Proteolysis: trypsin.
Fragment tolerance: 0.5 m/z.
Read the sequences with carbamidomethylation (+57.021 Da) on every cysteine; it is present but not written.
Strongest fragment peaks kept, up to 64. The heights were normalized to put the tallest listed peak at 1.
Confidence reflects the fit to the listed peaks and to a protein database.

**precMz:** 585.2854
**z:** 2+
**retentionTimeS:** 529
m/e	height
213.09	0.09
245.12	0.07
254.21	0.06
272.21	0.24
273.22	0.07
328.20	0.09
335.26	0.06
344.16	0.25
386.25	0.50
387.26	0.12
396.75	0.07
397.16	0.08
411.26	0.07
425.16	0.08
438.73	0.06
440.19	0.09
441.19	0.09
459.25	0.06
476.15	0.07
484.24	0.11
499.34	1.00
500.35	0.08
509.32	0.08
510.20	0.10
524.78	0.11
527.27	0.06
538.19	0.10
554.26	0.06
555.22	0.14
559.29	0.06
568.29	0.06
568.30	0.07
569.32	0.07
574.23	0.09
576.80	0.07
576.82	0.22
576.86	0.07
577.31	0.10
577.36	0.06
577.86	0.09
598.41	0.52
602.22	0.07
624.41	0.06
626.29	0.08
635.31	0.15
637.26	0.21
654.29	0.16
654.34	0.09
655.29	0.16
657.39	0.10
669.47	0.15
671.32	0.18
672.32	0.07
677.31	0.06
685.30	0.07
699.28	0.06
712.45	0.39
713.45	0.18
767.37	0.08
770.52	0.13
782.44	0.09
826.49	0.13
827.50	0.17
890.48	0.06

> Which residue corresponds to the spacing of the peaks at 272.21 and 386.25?
The residue mass of asparagine (N) is 114.04, which matches the gap of 114.04.

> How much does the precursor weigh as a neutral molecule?
1168.556 Da, i.e. (m/z − 1.00728) × 2.

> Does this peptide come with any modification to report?
No modifications to list.

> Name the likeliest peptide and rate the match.
DNNNNVINPR
Estimated confidence: near certain

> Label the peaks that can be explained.
272.21 is y2, 386.25 is y3, 499.34 is y4, 598.41 is y5, 712.45 is y6, 826.49 is y7, 344.16 is b3, 671.32 is b6, 254.21 is y2-H2O, 213.09 is b2-NH3, 440.19 is b4-H2O, 554.26 is b5-H2O, 555.22 is b5-NH3, 654.29 is b6-NH3, 767.37 is b7-NH3, 387.26 is y3+i, 500.35 is y4+i, 672.32 is b6+i, 713.45 is y6+i

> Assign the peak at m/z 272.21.
mz=272.21; ion=y2; description=the last 2 residues (PR), charge 1+